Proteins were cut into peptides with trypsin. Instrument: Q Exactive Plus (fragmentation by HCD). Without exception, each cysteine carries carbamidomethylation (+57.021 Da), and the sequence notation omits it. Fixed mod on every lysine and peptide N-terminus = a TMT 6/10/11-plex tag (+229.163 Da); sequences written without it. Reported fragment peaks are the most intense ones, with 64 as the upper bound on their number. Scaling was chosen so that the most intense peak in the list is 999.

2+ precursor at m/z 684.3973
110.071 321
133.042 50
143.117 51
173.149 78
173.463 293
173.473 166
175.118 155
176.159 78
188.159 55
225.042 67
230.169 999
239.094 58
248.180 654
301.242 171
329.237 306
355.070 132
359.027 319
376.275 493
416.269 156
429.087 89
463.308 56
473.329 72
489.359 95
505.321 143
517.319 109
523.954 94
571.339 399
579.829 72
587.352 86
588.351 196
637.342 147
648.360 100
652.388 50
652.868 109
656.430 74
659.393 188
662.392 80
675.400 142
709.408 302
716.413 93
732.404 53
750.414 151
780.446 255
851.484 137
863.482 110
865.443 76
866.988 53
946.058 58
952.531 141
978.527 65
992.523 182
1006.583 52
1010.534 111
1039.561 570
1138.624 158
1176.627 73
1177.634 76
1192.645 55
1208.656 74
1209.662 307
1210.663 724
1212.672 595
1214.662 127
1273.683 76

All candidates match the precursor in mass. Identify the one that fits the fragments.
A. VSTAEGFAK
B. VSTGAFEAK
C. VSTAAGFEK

Best fit: C
Looking at matched b and y ions, we get 10 for A, 8 for B and 16 for C.

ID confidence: 99%
Peak assignments:
230.169 → intact tag
1039.561 → y8
376.275 → y1
329.237 → b1
709.408 → y4
780.446 → y5
588.351 → b4
659.393 → b5
992.523 → b8
301.242 → a1
416.269 → b2
505.321 → y2
675.400 → parent-H2O^2
952.531 → y7
851.484 → y6
863.482 → b7
517.319 → b3
716.413 → b6
652.388 → y3